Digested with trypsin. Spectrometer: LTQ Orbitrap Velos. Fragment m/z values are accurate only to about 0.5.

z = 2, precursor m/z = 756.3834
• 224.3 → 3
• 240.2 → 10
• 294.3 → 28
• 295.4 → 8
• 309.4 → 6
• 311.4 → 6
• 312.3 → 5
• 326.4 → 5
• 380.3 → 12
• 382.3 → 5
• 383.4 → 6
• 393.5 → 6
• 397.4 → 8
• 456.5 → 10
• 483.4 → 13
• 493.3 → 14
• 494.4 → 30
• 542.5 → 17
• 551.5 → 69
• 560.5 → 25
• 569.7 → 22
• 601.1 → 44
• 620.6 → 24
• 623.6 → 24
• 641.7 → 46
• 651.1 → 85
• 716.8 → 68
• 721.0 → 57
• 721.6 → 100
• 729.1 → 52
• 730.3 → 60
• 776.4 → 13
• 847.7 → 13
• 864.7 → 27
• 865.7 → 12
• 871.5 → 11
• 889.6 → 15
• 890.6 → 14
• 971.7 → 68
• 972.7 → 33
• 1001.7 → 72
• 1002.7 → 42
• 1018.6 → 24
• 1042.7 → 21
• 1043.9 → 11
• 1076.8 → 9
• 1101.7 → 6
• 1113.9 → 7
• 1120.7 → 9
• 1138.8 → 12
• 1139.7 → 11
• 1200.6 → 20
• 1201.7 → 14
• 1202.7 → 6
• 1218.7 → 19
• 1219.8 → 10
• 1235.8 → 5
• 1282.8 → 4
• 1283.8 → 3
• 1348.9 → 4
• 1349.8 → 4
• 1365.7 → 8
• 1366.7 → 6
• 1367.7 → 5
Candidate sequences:
1. GTNTHHQIETVFK | near certain
Mods: none; Formula: C66H102N20O21; Monoisotopic mass: 1510.7528 Da; Bonds covered: 9 of 12; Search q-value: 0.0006; Neutral mass: 1510.752 Da; Order not fixed by the main ion series: G1-T4
Ions assigned: 1001.7 = y8+, 1002.7 = y8+ M+1, 494.4 = y4+ or b5-NH3+, 294.3 = y2+, 864.7 = y7+, 560.5 = b10++, 1018.6 = b9+, 623.6 = y5+, 1200.6 = b11-H2O+, 1218.7 = b11+, 889.6 = b8+, 493.3 = b5-H2O+, 483.4 = a5+, 776.4 = b7+, 865.7 = y7+ M+1, 1138.8 = y9+, 871.5 = b8-H2O+, 1219.8 = b11+ M+1, 1120.7 = y9-H2O+, 1365.7 = b12+, 1101.7 = b10-H2O+, 1366.7 = b12+ M+1, 393.5 = y3+, 1348.9 = b12-NH3+